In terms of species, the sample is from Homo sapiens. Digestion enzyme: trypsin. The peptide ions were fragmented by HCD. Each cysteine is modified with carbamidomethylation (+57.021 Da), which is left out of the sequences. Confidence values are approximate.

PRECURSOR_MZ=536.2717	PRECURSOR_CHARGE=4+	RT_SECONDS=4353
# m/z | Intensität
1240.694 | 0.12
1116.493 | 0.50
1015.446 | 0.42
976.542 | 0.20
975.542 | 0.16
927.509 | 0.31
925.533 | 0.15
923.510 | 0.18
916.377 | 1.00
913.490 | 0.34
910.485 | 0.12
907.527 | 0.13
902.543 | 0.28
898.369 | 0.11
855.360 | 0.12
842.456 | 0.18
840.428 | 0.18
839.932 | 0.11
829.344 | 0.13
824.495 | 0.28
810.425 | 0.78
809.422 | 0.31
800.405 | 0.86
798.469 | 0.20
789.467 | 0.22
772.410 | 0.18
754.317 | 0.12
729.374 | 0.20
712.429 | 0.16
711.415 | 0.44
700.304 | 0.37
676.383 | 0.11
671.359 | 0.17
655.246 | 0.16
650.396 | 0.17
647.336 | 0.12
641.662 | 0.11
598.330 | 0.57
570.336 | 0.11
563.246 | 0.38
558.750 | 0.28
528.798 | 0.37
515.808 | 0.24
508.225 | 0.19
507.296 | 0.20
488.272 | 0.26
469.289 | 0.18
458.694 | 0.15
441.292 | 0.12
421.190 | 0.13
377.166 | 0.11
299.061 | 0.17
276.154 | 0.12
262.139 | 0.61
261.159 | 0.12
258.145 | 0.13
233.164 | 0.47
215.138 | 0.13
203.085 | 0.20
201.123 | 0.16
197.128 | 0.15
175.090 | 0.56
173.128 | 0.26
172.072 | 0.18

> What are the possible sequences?
AMARLQELLTVSEHWDDK (0.99)

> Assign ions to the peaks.
175.09: a2, 203.09: b2, 262.14: y2, 377.17: y3, 458.69: y7++, 469.29: int ARLQ, 508.23: y8++, 558.75: y9++, 563.25: y4, 647.34: y16+++, 671.36: b6, 700.30: y5, 772.41: a7, 800.41: b7, 829.34: y6, 898.37: y7-H2O, 913.49: b8, 916.38: y7, 1015.45: y8, 1116.49: y9

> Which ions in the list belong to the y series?
y2, y3, y4, y5, y6, y7, y8, y9 and y16.

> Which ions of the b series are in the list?
b2, b6, b7 and b8.

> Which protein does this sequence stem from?
Lysine-specific demethylase 5B (KDM5B, Q9UGL1), residues 957 to 974.